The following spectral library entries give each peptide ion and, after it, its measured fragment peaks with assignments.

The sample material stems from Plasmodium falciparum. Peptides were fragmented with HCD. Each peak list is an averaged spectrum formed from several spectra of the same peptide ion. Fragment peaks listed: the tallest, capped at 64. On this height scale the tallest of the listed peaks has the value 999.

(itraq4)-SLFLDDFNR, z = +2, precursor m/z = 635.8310
110.07	201	?
129.10	66	?
136.08	126	?
145.11	335	intact tag
158.09	120	y1-NH3
163.12	35	?
173.13	38	?
175.12	527	y1
201.12	73	?
204.15	226	a1
212.10	32	?
214.13	50	?
228.18	35	?
231.06	30	int DD
232.14	522	b1
233.16	88	int LF-CO
235.11	70	int DF-CO
238.08	38	?
245.09	18	?
255.11	78	?
261.16	86	int LF
262.12	53	int FN
263.10	54	int DF
272.14	188	y2-NH3
289.16	74	y2
291.22	243	?
317.23	124	a2
327.22	41	b2-H2O
345.23	331	b2
376.19	44	int FLD
378.13	37	int DDF
401.19	37	?
402.18	71	?
404.30	40	?
419.20	116	y3-NH3
436.23	999	y3
463.22	26	?
464.30	283	a3
491.21	59	int FLDD
492.30	378	b3
517.20	26	?
534.23	67	y4-NH3
551.26	757	y4
577.39	41	a4
605.38	99	b4
626.83	79	parent-H2O++
649.26	50	y5-NH3
666.29	278	y5
720.41	187	b5
762.34	29	y6-NH3
779.37	340	y6
835.43	230	b6
909.41	33	y7-NH3
926.44	407	y7
1039.52	291	y8
1108.54	53	?
1109.54	60	?
1126.55	727	?
P(correct): 99%

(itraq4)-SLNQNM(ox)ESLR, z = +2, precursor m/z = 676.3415
110.07	27	?
136.08	14	?
145.11	51	intact tag
145.11	11	?
158.09	22	y1-NH3
163.12	13	?
175.12	60	y1
204.15	24	a1
228.18	14	?
232.14	53	b1
288.20	22	y2
291.21	64	?
301.20	15	?
317.23	12	a2
345.23	21	b2
362.25	10	?
375.24	82	y3
402.25	14	?
429.25	12	?
431.27	17	a3
459.27	83	b3
476.30	22	?
486.27	15	y4-H2O
504.28	39	y4
559.33	17	a4
570.30	12	b4-NH3
587.32	92	b4
601.32	81	?
608.83	38	?
615.34	11	?
626.82	12	?
627.32	13	?
634.34	15	?
634.83	16	?
635.34	55	?
635.83	174	?
643.34	38	?
643.84	72	?
644.34	999	parent-CH4SO++
651.31	10	y5
656.35	15	?
667.34	35	parent-H2O++
667.83	68	parent-NH3++
673.38	19	a5
684.34	21	b5-NH3
701.36	90	b5
765.35	21	y6
784.41	16	b6-CH4SO
812.39	18	?
829.42	48	y7-CH4SO
893.41	18	y7
913.45	18	b7-CH4SO
926.43	13	?
943.46	81	y8-CH4SO
954.43	16	?
957.51	42	?
1007.46	23	y8
1056.54	59	y9-CH4SO
1067.51	12	?
1120.54	15	y9
1125.56	13	?
1126.55	23	?
1143.58	130	?
1207.57	36	?
P(correct): 99%

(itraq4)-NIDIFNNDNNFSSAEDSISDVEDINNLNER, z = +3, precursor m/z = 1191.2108
136.07	51	?
147.08	60	?
148.85	48	?
148.86	76	?
148.88	78	?
148.89	44	?
175.11	53	?
175.12	207	y1
184.07	87	?
187.11	50	?
201.09	75	int AE
201.12	70	int SI
203.07	70	int DS
212.07	47	?
227.07	45	int ED-H2O
228.13	47	int IN
229.09	120	int NN
244.09	44	int NE
245.08	49	int ED
248.12	63	?
259.15	157	b1
291.21	60	?
296.09	49	?
298.14	77	int DSI-H2O
302.13	44	int SDV
304.16	105	y2
314.10	91	?
316.15	46	int DSI
344.12	48	int NND
344.14	45	int DVE
385.13	46	?
389.26	44	?
401.18	72	y3-NH3
403.15	48	int SAED
418.20	336	y3
485.26	72	?
487.26	999	b3
490.18	65	?
531.29	155	y4
546.20	55	?
572.35	58	a4
599.35	50	?
600.35	698	b4
645.33	180	y5
651.80	46	?
659.81	81	?
710.84	49	?
719.42	46	a5
724.84	95	?
733.34	134	?
733.85	136	?
742.34	50	y6-NH3
747.41	294	b5
759.37	586	y6
861.46	151	b6
872.46	272	y7
975.50	93	b7
987.48	241	y8
1116.53	323	y9
1204.57	59	b9
1215.59	100	y10
1318.62	67	b10
1330.62	71	y11
1417.65	125	y12
P(correct): 99%

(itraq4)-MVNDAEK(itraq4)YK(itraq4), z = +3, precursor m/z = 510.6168
145.11	226	intact tag
158.10	28	?
175.12	56	?
228.18	34	?
291.22	310	y1
301.20	43	?
363.24	24	?
363.74	220	y3++
388.27	44	?
402.25	95	int EK(itraq4)
404.30	20	?
419.26	32	y4-H2O++
420.26	56	?
428.26	53	y4++
430.24	32	?
445.77	25	?
454.28	266	y2
461.27	13	a3
462.78	102	?
463.78	999	y5++
489.26	74	b3
494.62	23	?
504.61	54	parent-H2O+++
504.95	84	parent-NH3+++
521.30	85	y6++
524.79	26	?
538.79	79	b7++
569.81	55	y7-NH3++
578.32	275	y7++
584.31	20	?
604.29	429	b4
620.31	30	b8++
627.85	380	y8++
629.32	38	?
633.34	35	?
675.32	55	b5
684.86	78	?
692.36	134	?
693.37	776	?
711.42	29	?
726.48	77	y3
782.46	131	?
801.43	25	?
804.36	41	b6
932.46	29	?
P(correct): 99%